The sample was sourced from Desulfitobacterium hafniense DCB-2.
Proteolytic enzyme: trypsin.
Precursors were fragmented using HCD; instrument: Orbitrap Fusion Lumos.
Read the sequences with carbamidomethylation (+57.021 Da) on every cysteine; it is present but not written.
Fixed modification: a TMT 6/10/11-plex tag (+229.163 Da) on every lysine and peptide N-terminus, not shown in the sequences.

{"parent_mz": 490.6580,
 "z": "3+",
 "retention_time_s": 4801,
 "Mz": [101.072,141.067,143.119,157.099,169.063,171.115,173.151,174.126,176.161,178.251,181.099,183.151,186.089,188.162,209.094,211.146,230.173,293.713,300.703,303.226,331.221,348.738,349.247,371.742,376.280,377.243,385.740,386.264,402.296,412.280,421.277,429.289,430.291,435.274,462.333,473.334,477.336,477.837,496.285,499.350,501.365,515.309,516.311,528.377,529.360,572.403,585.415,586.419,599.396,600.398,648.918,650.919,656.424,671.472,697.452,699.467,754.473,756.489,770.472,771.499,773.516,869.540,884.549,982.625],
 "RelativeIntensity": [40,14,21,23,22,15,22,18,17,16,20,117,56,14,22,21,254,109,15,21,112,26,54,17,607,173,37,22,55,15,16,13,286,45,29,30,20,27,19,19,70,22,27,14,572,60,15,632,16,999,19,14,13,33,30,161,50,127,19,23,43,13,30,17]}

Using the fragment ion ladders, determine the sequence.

The precursor at m/z 490.6580 with charge 3+ has a neutral mass of 1468.952 Da.

Reading the y ions from the C-terminus, with water plus a proton (19.018) as the start:
y1 376.280: +357.262 = K(+229.16)
y3 586.419: +210.139 = a gap, perhaps L/I + P
y5 771.499: +185.080 = a gap, perhaps A + N, or G + Q
Delta (MH+ - last y): 698.46 = a stretch that the mass alone does not identify

b ladder, read from the N-terminal end, beginning with a proton (1.007):
b1 331.221: +330.214 = T with the terminal +229.16
b2 430.291: +99.070 = V
b3 529.360: +99.069 = V
b4 600.398: +71.038 = A
b5 699.467: +99.069 = V
b6 756.489: +57.022 = G
b7 884.549: +128.060 = Q
Mass difference, last b ion to MH+ minus H2O: 567.40 = a stretch that the mass alone does not identify

Together the steps give TVVAVGQ[gap 210.139]K, with each open stretch written as its mass.

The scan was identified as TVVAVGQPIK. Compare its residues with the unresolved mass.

Gap 210.139 -> PI (210.137)
The peptide's calculated mass is 1468.938 Da.

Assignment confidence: high, 99%
Annotated peaks: 376.280: y1, 586.419: y3, 293.713: y3 2+, 771.499: y5, 331.221: b1, 430.291: b2, 529.360: b3, 600.398: b4, 699.467: b5, 756.489: b6, 884.549: b7, 697.452: y4-NH3, 754.473: y5-NH3, 412.280: b2-H2O, 303.226: a1, 402.296: a2, 501.365: a3, 572.403: a4, 671.472: a5, 143.119: VA-CO internal, 157.099: VG internal, 171.115: VA internal, 183.151: PI-CO internal, 186.089: GQ internal, 211.146: PI internal, 101.072: immonium Q, 230.173: intact tag